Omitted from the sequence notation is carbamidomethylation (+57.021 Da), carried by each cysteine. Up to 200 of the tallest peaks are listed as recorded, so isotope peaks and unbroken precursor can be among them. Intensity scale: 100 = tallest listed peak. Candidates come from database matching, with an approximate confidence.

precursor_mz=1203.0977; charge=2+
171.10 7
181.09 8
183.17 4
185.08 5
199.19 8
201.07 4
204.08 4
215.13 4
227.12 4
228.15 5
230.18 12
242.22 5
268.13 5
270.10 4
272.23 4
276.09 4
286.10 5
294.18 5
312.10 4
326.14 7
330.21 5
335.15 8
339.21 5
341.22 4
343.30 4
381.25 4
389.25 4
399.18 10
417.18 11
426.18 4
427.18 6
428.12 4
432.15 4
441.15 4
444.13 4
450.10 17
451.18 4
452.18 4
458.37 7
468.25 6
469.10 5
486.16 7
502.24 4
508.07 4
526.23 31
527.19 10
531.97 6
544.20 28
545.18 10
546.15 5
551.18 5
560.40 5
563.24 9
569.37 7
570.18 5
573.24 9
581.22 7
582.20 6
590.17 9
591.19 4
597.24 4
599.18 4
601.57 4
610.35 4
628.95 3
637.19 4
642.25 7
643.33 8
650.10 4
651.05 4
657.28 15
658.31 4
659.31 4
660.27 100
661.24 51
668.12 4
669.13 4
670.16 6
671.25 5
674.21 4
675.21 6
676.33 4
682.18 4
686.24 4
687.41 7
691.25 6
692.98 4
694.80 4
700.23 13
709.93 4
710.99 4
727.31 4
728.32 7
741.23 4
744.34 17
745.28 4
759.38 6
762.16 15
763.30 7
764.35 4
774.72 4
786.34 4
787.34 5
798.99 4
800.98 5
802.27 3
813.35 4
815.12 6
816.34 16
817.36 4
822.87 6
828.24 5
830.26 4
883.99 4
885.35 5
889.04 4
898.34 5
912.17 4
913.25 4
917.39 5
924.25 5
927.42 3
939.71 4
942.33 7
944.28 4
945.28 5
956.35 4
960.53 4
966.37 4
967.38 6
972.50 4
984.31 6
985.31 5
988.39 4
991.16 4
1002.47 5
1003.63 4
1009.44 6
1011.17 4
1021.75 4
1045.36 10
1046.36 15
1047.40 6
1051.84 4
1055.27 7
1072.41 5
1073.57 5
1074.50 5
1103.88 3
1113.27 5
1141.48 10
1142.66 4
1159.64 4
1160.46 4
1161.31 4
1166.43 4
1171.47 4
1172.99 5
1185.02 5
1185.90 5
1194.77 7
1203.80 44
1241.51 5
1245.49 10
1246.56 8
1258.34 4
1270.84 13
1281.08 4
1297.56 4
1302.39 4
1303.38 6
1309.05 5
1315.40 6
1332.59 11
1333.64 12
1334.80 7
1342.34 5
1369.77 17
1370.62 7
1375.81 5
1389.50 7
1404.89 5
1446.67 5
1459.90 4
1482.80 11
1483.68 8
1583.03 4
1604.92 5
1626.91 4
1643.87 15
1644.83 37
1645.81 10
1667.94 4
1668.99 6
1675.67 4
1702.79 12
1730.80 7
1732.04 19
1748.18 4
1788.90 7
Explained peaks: y3 = 335.15, y4-H2O = 432.15, y4 = 450.10, y4 M+1 = 451.18, b5-H2O = 526.23, b5 = 544.20, y5 = 563.24, y6-H2O = 642.25, b6-H2O = 657.28, y6 = 660.27, y6 M+1 = 661.24, b6 = 675.21, b7-H2O = 744.34, y7 = 759.38, b7 = 762.16, b7 M+1 = 763.30, y8 = 816.34, y8 M+1 = 817.36, y9-NH3 = 927.42, b9-H2O = 942.33, y10 or a10 = 1045.36, y11-NH3 = 1141.48, y11-NH3 M+1 = 1142.66, y12 = 1245.49, y12 M+1 = 1246.56, y13 = 1332.59, y16 = 1643.87, y17 = 1730.80
Top hit: (pyro)-QFSPTMSPTLSSITQGVPLDTSK (prob. 0.99)
Molecular formula: C105H169N25O37S
Theoretical neutral mass: 2404.1832 Da
Error: -1.0 ppm
Bond coverage: 11 of 22
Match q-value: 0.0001
Protein: CREB-regulated transcription coactivator 2 (CRTC2, Q53ET0)
Location: 454-476
Residues the ladder does not order: Q1-T5, P8-L10, S12-Q15, T21-K23

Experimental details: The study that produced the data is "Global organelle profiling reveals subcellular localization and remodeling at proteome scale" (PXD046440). The study's record names Homo sapiens and Human coronavirus OC43. The sample: strain: HEK293; material: cells. Proteolysis was carried out with trypsin. Instrument used: Orbitrap Fusion Lumos. Fragmentation used: HCD. Expect fragment mass errors of up to 0.5 m/z.